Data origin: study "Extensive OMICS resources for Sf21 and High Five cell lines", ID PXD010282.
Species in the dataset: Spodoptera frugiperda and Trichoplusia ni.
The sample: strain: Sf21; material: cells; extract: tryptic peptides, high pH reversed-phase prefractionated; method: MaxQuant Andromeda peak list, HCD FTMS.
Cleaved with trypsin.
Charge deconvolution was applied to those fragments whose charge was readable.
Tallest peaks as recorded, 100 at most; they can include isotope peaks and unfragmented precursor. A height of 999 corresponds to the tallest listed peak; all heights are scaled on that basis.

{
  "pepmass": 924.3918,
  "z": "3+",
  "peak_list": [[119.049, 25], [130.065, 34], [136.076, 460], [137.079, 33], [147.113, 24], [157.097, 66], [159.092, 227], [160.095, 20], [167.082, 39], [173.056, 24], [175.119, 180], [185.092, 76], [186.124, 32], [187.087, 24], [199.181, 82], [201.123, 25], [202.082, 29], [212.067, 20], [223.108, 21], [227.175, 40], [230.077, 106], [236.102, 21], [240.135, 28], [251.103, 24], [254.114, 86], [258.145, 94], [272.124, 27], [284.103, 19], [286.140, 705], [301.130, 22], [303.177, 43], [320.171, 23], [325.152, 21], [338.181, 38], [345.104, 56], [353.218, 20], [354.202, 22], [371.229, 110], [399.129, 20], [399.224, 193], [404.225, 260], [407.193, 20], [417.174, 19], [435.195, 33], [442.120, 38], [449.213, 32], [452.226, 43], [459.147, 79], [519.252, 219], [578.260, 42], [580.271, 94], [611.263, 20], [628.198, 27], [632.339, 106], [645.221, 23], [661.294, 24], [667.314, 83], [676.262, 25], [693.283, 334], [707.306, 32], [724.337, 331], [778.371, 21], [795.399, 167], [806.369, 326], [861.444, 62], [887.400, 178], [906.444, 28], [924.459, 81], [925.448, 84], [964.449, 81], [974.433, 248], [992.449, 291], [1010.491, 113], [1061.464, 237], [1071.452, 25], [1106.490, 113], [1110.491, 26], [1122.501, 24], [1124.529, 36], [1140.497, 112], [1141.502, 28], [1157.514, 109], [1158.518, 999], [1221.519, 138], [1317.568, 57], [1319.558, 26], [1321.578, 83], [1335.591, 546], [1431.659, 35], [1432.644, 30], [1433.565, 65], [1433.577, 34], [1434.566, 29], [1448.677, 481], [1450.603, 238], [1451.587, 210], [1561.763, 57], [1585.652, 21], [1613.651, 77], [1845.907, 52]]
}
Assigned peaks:
mz,ion
1158.52,y10
136.08,immonium Y
693.28,b5
724.34,y6
806.37,b6
992.45,b7
974.43,y8
1061.46,y9
159.09,immonium W
175.12,y1
887.40,y7
1221.52,b9
1106.49,b8
1140.50,y10-H2O
230.08,int ND
254.11,int PSS-H2O
667.31,y5
1321.58,y11
964.45,a7
459.15,int NDND
1613.65,b12
185.09,int PS
157.10,int PS-CO
1433.57,b11-NH3
345.10,int DND
452.23,y3
578.26,b4
167.08,int PS-H2O
338.18,y2
435.20,y3-NH3
137.08,immonium Y iso1
707.31,y6-NH3
449.21,b3
202.08,int ND-CO
1434.57,b11-NH3 iso1
1141.50,y10-H2O iso1
272.12,int PSS
676.26,b5-NH3
661.29,y11++
251.10,int SY
320.17,b2
301.13,int WN
223.11,int SY-CO
1585.65,a12
778.37,a6
160.10,immonium W iso1
611.26,b9++
Rank 1: RYEEDLWNDNDYPSSYGSQNYR - near certain, 99%
Elemental formula: C120H163N33O44
Mass error: +0.1 ppm
Intensity explained: 53%
Cleavages seen: 18 of 21
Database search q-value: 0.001
Order taken from the database: R1-Y2, N10-D11, S18-Q19